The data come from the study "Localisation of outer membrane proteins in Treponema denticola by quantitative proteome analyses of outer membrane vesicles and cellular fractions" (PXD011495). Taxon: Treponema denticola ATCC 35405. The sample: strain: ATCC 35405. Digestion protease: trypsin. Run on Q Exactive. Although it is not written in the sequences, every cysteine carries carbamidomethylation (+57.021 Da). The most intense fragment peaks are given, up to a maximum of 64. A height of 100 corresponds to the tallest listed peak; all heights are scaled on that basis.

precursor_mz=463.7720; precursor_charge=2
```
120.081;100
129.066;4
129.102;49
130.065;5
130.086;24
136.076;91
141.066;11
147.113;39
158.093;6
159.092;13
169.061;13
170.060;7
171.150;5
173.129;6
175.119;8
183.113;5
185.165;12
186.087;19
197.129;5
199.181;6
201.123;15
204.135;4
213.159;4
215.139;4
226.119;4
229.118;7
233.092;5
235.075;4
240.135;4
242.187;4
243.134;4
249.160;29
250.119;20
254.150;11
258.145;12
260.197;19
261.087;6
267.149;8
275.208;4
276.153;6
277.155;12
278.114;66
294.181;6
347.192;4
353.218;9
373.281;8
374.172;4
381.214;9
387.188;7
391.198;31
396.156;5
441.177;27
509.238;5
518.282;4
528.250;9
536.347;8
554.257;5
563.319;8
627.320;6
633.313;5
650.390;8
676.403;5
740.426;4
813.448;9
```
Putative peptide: IYNYLLK (prob. 0.99)
Modifications: none
Formula: C46H71N9O11
Share of listed intensity explained: 42%
Bonds covered: 6 of 6
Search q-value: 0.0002
Taxon: Treponema denticola
Measured neutral mass: 925.529 Da
Fragment matches: 129.102 y1-H2O; 130.086 y1-NH3; 136.076 imm Y; 147.113 y1; 242.187 y2-H2O; 249.160 a2; 260.197 y2; 277.155 b2; 373.281 y3; 374.172 b3-NH3; 391.198 b3; 441.177 internal YNY; 536.347 y4; 554.257 b4; 650.390 y5; 813.448 y6